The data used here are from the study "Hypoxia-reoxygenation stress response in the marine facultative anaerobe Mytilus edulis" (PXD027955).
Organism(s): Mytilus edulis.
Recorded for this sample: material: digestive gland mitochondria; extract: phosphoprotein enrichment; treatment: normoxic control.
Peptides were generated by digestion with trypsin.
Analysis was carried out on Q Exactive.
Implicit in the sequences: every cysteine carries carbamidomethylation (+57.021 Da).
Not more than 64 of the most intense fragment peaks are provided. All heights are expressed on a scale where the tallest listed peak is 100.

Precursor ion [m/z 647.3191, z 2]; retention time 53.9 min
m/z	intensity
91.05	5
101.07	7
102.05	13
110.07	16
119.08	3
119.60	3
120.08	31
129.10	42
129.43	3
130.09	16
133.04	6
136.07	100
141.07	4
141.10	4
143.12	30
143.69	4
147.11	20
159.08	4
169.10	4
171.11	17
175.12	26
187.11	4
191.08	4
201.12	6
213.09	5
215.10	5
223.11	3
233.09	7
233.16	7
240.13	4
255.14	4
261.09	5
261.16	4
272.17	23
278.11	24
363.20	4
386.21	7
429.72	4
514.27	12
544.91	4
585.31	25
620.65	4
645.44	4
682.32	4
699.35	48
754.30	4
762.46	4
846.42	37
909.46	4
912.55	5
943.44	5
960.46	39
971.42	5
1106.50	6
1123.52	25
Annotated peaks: 175.12 y1 +R; 272.17 y2 +P; 386.21 y3 +N; 514.27 y4 +Q; 585.31 y5 +A; 699.35 y6 +N; 846.42 y7 +F; 960.46 y8 +N; 1123.52 y9 +Y; 171.11 b2 +AV; 255.14 y2-NH3; 682.32 y6-NH3; 943.44 y8-NH3; 1106.50 y9-NH3; 143.12 a2; 278.11 int(YN); 101.07 immonium Q; 120.08 immonium F; 136.07 immonium Y
Candidates, best first:
* AVYNFNAQNPR - 0.99
Precursor mass error: -2.0 ppm; Matched intensity: 66%; Bond coverage: 9 of 10; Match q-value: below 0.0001; Residues the ladder does not order: A1-V2